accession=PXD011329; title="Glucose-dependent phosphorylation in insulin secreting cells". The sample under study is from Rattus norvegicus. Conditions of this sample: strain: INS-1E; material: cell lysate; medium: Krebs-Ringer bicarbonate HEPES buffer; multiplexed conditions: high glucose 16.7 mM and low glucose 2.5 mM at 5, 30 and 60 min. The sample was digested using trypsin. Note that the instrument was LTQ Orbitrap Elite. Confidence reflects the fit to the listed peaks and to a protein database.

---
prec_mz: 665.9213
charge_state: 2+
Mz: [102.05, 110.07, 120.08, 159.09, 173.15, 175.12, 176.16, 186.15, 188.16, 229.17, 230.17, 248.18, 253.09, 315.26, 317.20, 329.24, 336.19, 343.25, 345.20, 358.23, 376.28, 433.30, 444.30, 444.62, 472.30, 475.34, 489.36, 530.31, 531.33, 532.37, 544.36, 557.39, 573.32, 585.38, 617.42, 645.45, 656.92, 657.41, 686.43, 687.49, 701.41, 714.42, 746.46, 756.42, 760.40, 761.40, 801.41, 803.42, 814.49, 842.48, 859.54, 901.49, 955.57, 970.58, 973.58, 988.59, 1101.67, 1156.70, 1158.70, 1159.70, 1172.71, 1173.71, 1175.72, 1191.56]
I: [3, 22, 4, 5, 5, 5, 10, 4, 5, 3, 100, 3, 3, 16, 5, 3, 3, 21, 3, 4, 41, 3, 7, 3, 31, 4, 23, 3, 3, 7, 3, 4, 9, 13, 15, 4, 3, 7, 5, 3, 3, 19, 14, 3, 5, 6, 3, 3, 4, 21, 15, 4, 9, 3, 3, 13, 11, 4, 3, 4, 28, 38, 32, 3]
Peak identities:
mz,ion
376.28,y1
489.36,y2
617.42,y3
746.46,y4
859.54,y5
988.59,y6
343.25,b1
472.30,b2
585.38,b3
714.42,b4
842.48,b5
955.57,b6
970.58,y6-18
315.26,a1
444.30,a2
557.39,a3
686.43,a4
814.49,a5
656.92,prec-18^2+
657.41,prec-17^2+
102.05,Imm-E
230.17,tag ion
Assignment: [+229.1629]-LELEQLK[+229.1629] [99%]
PTMs: a TMT 6/10/11-plex tag on the N-terminus and a TMT 6/10/11-plex tag on K7
Formula: C55[13C]8H109N11[15N]2O17
Precursor error: +0.5 ppm
Bonds covered: 6 of 6
Precursor neutral mass: 1329.828 Da